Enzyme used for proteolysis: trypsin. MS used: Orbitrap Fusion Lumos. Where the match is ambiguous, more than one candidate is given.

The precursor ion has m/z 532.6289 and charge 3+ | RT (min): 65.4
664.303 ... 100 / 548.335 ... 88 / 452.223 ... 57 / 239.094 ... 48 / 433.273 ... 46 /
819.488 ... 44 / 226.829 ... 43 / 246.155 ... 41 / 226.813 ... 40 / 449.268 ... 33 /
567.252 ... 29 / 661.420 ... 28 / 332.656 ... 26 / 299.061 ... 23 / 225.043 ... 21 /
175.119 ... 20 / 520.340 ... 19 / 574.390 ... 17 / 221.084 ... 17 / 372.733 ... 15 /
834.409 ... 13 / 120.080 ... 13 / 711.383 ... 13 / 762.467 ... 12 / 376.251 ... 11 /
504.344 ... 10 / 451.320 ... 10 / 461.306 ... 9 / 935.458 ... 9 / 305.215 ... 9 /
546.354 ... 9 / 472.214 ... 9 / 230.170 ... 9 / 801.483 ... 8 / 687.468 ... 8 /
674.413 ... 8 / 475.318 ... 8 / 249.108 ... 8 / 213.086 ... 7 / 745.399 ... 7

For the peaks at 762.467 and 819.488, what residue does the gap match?
The gap equals 57.021 and corresponds to glycine (G), which has a residue mass of 57.021.

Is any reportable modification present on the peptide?
Yes, specifically a TMTpro tag on the N-terminus.

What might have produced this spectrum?
[+304.2071]-SGVLTGLPDGYGR
Match confidence: 99%
Alternative assignments: none

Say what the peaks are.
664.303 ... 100 y6 / 548.335 ... 88 b3 / 452.223 ... 57 y4 / 239.094 ... 48 ? / 433.273 ... 46 ? /
819.488 ... 44 b6 / 226.829 ... 43 ? / 246.155 ... 41 ? / 226.813 ... 40 ? / 449.268 ... 33 b2 /
567.252 ... 29 y5 / 661.420 ... 28 b4 / 332.656 ... 26 y6++ / 299.061 ... 23 ? / 225.043 ... 21 ? /
175.119 ... 20 y1 / 520.340 ... 19 a3 / 574.390 ... 17 ? / 221.084 ... 17 ? / 372.733 ... 15 ? /
834.409 ... 13 y8 / 120.080 ... 13 ? / 711.383 ... 13 ? / 762.467 ... 12 b5 / 376.251 ... 11 ? /
504.344 ... 10 ? / 451.320 ... 10 ? / 461.306 ... 9 ? / 935.458 ... 9 y9 / 305.215 ... 9 cleaved tag /
546.354 ... 9 ? / 472.214 ... 9 ? / 230.170 ... 9 ? / 801.483 ... 8 b6-H2O / 687.468 ... 8 ? /
674.413 ... 8 ? / 475.318 ... 8 ? / 249.108 ... 8 ? / 213.086 ... 7 int. PD / 745.399 ... 7 ?

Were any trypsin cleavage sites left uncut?
No site was missed.

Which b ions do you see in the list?
b2, b3, b4, b5 and b6.

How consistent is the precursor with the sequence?
The deviation from the calculated m/z of 532.6286 is +0.6 ppm.